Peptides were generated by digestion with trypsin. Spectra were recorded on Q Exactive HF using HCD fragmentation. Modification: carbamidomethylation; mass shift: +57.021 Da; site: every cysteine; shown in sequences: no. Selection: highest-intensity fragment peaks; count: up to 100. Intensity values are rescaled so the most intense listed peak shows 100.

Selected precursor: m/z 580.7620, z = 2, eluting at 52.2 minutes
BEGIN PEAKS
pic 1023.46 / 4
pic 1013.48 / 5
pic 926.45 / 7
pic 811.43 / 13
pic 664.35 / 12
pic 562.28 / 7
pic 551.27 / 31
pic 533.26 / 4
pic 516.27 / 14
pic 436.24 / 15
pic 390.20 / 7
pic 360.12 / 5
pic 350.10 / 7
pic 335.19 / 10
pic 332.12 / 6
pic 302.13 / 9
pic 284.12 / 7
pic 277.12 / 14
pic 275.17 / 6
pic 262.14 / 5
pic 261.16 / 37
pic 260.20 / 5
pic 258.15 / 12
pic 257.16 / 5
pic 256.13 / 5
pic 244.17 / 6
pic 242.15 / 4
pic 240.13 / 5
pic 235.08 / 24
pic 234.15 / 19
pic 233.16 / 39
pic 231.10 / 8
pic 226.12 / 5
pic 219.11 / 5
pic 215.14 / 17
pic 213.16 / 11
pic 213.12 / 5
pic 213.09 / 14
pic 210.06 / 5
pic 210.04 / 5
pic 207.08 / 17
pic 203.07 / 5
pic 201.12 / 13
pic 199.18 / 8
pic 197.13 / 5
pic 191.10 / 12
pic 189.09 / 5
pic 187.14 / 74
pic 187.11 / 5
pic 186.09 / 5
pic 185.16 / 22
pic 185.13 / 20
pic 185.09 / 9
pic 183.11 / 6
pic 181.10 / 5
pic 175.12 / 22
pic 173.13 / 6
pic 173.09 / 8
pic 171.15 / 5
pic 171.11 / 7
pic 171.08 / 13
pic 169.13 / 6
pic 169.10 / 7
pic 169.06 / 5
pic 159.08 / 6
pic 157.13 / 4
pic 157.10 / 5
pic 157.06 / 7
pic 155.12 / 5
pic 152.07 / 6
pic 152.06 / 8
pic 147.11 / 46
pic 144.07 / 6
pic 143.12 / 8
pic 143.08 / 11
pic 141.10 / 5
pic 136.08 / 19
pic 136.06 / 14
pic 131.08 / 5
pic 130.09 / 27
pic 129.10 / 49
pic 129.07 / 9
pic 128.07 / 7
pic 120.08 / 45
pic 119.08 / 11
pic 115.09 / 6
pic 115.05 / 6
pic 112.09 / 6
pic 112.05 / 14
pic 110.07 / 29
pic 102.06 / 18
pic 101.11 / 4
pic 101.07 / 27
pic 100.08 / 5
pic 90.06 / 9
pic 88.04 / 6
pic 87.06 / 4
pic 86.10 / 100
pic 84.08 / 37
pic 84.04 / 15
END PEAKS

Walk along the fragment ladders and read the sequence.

With m/z 580.7620 and charge 2+, the precursor has a neutral mass of 1159.509 Da.

y ions in order from the C-terminus, measured from water plus a proton (19.018):
y1 147.11: +128.09 = K
y2 234.15: +87.04 = S
y3 335.19: +101.04 = T
y4 436.24: +101.05 = T
y5 551.27: +115.03 = D
y6 664.35: +113.08 = L/I
y7 811.43: +147.08 = F
y8 926.45: +115.02 = D
y9 1013.48: +87.03 = S
Mass difference, last y ion to MH+: 147.04 = M(+15.99)

b ions in order from the N-terminus, measured from a proton (1.007):
b2 235.08: +234.07 = a gap that could be M(+15.99) + S
b3 350.10: +115.02 = D

Result: M[Oxidation]SDFIDTTSK, 1159.507 Da (calculated). The masses do not tell L from I, so that choice is not read from the ladders.

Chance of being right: 0.99
Labelled peaks:
mz,ion
84.08,immonium K-NH3
86.10,immonium L/I
88.04,immonium D
101.11,immonium K
120.08,immonium F
129.10,y1-H2O+
130.09,y1-NH3+
147.11,y1+
171.08,b2-CH4SO+
207.08,a2+
234.15,y2+
235.08,b2+
335.19,y3+
350.10,b3+
436.24,y4+
551.27,y5+
664.35,y6+
811.43,y7+
926.45,y8+
1013.48,y9+